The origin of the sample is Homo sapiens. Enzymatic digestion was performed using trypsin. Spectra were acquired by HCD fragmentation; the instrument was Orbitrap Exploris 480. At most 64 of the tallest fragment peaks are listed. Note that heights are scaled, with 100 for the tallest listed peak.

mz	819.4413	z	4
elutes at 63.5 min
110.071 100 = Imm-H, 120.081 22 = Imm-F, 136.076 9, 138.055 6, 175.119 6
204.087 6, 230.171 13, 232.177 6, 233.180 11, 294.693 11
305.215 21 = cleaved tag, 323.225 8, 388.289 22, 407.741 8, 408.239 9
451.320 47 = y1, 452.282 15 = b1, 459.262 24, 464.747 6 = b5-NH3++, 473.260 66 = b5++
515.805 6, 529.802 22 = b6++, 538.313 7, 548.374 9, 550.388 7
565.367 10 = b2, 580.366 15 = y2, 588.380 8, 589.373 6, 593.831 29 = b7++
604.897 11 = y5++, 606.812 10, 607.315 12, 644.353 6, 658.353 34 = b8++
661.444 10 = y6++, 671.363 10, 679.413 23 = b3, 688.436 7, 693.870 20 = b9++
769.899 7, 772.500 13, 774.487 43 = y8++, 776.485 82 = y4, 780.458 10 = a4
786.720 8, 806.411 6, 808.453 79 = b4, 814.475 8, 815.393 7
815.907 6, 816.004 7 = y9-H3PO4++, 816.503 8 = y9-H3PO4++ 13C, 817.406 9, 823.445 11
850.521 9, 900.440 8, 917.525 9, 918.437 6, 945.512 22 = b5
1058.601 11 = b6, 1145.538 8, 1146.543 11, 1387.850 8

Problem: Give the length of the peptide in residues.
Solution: 19 residues.

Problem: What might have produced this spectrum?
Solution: {"(tmtpro)-FLNEHLQEAC(cam)T(ph)PELK(tmtpro)PVEK(tmtpro)": "99%"}

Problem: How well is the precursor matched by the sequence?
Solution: m/z calculated: 819.4395. Resulting error: +2.2 ppm.

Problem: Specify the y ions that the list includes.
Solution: y1, y2, y4, y5, y6 and y8.